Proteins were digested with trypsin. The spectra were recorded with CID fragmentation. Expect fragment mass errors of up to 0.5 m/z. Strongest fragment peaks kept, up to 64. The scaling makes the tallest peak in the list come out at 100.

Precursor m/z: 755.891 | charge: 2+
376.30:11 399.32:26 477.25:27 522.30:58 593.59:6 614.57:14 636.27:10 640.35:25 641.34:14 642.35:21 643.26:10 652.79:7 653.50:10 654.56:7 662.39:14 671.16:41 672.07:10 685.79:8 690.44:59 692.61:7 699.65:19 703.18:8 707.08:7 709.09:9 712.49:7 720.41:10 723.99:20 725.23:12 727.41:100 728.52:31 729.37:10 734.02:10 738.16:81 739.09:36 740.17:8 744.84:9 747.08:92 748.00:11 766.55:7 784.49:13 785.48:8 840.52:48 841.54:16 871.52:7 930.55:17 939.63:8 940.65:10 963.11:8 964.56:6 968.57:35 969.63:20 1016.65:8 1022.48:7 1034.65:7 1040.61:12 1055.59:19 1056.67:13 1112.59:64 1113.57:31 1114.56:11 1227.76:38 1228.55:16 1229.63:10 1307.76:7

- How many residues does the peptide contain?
  Residues: 15.

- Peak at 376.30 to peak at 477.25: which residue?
  Observed 100.95, residue mass 101.05, matched to threonine (T).

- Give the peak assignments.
  * 376.30 = y4+
* 477.25 = y5+ +T
* 640.35 = y6+ +Y
* 727.41 = y7+ +S
* 840.52 = y8+ +I
* 968.57 = y9+ +Q
* 1055.59 = y10+ +S
* 1112.59 = y11+ +G
* 1227.76 = y12+ +D
* 614.57 = y12++
* 671.16 = y13++ +I
* 699.65 = y14++ +G
* 399.32 = b4+
* 784.49 = b8+
* 871.52 = b9+ +S
* 1034.65 = b10+ +Y
* 1307.76 = b13+ +TAT
* 766.55 = b8-H2O+
* 747.08 = prec-H2O++
* 728.52 = y7+ M+1
* 785.48 = b8+ M+1
* 841.54 = y8+ M+1
* 969.63 = y9+ M+1
* 1056.67 = y10+ M+1
* 1113.57 = y11+ M+1

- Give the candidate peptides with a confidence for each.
  IGIDGSQISYTATGK, high, 99%

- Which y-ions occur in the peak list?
  y4, y5, y6, y7, y8, y9, y10, y11, y12, y13 and y14.

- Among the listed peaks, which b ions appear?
  b4, b8, b9, b10 and b13.

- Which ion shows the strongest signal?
  Ion y7+ is the peak at m/z 727.41: the last 7 residues (SYTATGK), charge 1+.

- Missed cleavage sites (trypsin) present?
  Zero missed sites.